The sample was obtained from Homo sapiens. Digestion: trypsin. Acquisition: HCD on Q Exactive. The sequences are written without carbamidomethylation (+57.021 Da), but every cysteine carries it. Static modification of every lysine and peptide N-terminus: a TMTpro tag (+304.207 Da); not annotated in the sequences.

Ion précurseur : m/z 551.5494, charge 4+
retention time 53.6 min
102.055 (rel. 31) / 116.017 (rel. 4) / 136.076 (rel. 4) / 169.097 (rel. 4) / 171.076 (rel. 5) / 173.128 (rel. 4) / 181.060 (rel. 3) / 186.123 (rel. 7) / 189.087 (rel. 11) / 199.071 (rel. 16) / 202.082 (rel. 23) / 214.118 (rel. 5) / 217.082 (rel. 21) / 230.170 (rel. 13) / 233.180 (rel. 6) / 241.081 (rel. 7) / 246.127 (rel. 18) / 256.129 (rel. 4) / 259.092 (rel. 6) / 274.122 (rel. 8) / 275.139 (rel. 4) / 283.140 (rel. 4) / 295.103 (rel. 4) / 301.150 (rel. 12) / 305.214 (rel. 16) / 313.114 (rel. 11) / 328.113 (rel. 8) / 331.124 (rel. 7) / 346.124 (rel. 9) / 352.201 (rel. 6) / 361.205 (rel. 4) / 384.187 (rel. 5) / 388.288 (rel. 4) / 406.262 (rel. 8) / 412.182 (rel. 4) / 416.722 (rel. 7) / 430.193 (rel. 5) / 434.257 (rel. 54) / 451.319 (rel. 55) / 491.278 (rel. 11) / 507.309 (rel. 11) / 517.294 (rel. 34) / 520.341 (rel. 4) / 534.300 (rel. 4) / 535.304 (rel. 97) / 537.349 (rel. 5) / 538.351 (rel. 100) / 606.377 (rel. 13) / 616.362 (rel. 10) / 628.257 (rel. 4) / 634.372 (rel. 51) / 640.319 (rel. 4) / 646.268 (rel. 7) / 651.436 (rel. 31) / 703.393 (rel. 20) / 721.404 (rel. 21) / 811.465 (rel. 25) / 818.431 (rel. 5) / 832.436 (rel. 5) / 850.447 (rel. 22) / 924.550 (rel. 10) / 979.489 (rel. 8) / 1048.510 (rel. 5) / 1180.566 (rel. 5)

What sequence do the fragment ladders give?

Precursor m/z 551.5494, charge 4+, neutral mass 2202.168 Da.

y ions in order from the C-terminus, measured from water plus a proton (19.018):
y1 451.319: +432.301 = K(+304.21)
y2 538.351: +87.032 = S
y3 651.436: +113.085 = L/I
y4 811.465: +160.029 = C(+57.02)
y5 924.550: +113.085 = L/I
Beyond the last y ion, up to the whole peptide (MH+): 1278.63 = a gap, left open

Start at 1.007 (a proton) and follow the b series from the N-terminus:
b1 434.257: +433.250 = E with the terminal +304.21
b2 535.304: +101.047 = T
b3 634.372: +99.068 = V
b4 721.404: +87.032 = S
b5 850.447: +129.043 = E
b6 979.489: +129.042 = E
b8 1180.566: +201.077 = a gap consistent with N + S

From b 1180.566, y 924.550 and the neutral mass: 99.07 = V

What the steps support is ETVSEE<gap 201.077>VLCLSK; they leave the rest open. Mass does not tell L from I, so L stands for either.

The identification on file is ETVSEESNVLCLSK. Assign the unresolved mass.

201.077 Da is SN, whose residues add up to 201.075.
The whole peptide comes to 2202.170 Da, against 2202.168 measured.

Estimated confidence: 99%
Peaks accounted for: y1+ at 451.319; y2+ at 538.351; y3+ at 651.436; y4+ at 811.465; y5+ at 924.550; b1+ at 434.257; b2+ at 535.304; b3+ at 634.372; b4+ at 721.404; b5+ at 850.447; b6+ at 979.489; b8+ at 1180.566; y2-H2O+ at 520.341; b2-H2O+ at 517.294; b3-H2O+ at 616.362; b4-H2O+ at 703.393; b5-H2O+ at 832.436; b7-H2O+ at 1048.510; a1+ at 406.262; a2+ at 507.309; a3+ at 606.377; internal NV-CO at 186.123; internal SE-CO at 189.087; internal SE-H2O at 199.071; internal SN at 202.082; internal NV at 214.118; internal SE at 217.082; internal EE-H2O at 241.081; internal LC-CO at 246.127; internal EE at 259.092; internal LC at 274.122; internal SNV-H2O at 283.140; internal SNV at 301.150; internal ESN-H2O at 313.114; internal SEE-H2O at 328.113; internal ESN at 331.124; internal SEE at 346.124; internal ESNV at 430.193; immonium E at 102.055; cleaved tag at 305.214